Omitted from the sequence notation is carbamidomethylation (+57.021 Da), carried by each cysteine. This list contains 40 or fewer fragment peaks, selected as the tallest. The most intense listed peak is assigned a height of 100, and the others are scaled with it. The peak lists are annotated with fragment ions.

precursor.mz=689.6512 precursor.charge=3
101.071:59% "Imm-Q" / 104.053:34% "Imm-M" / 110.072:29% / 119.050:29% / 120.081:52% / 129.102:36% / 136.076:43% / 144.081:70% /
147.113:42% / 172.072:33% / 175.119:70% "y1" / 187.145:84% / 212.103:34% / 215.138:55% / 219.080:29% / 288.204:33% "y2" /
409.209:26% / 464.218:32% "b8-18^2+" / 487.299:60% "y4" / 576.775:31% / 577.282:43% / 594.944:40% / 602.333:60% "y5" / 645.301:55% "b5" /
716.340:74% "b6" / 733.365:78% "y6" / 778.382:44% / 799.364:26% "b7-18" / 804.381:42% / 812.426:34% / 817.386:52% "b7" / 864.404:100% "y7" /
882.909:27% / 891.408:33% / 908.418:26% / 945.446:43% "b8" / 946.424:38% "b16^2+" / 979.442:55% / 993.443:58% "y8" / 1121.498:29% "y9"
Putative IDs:
  EREMVATQQEMMDAQLR as its M+1 isotope (prob. 0.70)
  EREMVATQ[Deamidated]QEMMDAQLR (prob. 0.15)
The extra dalton could be deamidation or an isotope peak.
Protein: NADH dehydrogenase [ubiquinone] 1 beta subcomplex subunit 7 (NDUFB7, P17568); Taxon: Homo sapiens

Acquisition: Material from Homo sapiens was analysed. Recorded for this sample: method: Q Exactive, LC-MS/MS. Protein cleavage by trypsin. Peptides were fragmented with HCD.